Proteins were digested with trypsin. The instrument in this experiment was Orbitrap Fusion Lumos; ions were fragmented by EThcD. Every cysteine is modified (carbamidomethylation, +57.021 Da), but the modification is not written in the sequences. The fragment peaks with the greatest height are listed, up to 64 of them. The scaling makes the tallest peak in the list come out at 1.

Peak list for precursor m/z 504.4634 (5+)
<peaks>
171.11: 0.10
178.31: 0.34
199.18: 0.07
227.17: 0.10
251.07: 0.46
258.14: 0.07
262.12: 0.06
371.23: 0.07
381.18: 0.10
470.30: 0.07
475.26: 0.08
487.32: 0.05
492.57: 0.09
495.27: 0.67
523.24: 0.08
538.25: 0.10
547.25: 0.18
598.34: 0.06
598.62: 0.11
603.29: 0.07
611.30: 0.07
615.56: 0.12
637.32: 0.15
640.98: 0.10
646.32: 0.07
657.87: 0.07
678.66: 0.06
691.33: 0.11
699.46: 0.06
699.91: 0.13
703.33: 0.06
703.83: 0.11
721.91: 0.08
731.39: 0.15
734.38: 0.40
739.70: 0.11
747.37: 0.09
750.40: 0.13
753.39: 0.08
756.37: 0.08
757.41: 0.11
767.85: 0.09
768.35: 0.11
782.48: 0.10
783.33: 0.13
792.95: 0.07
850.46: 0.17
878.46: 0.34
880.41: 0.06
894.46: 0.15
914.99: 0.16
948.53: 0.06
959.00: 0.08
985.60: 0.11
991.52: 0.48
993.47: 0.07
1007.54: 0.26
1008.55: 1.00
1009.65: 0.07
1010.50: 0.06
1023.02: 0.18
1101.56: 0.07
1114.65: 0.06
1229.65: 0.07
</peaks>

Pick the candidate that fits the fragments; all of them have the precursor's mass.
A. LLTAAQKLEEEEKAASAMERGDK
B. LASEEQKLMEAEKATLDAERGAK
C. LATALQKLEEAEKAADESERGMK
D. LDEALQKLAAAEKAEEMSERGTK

Final answer: C, LATALQKLEEAEKAADESERGMK. Number of matched b, y, c and z ions: 10 for A, 0 for B, 21 for C and 1 for D.

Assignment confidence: firm
Matched peaks:
- 470.30: b5
- 475.26: z4
- 487.32: c5
- 538.25: y10-H2O 2+
- 547.25: y10 2+
- 603.29: z11 2+
- 611.30: y11 2+
- 640.98: y17 3+
- 657.87: c12 2+
- 691.33: z6
- 703.33: z13 2+
- 721.91: c13 2+
- 734.38: c20 3+
- 739.70: z20 3+
- 753.39: c21 3+
- 767.85: z14 2+
- 768.35: z14 2+ iso1
- 792.95: c15 2+
- 850.46: c16 2+
- 914.99: c17 2+
- 985.60: c9
- 1023.02: c19 2+
- 1114.65: c10
Likely co-fragmented peptide: LGSLVDEFK [z=2] - b2 171.11, b3 258.14, b4 371.23, y5 637.32, y6 750.40, y8 894.46